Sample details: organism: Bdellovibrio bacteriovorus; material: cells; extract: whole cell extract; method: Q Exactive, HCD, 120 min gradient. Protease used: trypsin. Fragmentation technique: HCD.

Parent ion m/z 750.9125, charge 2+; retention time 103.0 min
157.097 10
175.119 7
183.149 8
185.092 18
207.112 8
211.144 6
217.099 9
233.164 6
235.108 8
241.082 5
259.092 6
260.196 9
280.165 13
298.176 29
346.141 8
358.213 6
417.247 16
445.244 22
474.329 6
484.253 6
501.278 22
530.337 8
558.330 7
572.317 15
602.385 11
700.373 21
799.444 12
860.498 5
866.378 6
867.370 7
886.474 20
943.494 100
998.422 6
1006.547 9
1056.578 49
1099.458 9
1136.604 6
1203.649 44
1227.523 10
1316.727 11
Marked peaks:
175.12	y1 +R
501.28	y5
572.32	y6 +A
700.37	y7 +Q
799.44	y8 +V
886.47	y9 +S
943.49	y10 +G
1056.58	y11 +L
1203.65	y12 +F
1316.73	y13 +I
185.09	b2 +SP
298.18	b3 +I
445.24	b4 +F
558.33	b5 +L
484.25	y5-NH3
280.17	b3-H2O
1136.60	b12-H2O
157.10	a2
417.25	a4
530.34	a5
183.15	int PI-CO
211.14	int PI
358.21	int PIF
Proposed sequence: SPIFLGSVQAPGATR
Probability: 99%
Other possibilities: none
Modifications: none
Molecular formula: C67H109N19O20
Explained intensity: 78%
Bonds covered: 10 of 14
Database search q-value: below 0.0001
From protein: Prepilin-type cleavage/methylation domain-containing protein (B9G79_05670, A0A1Z3N6H4)
Order not fixed by the main ion series: S1-P2, P11-T14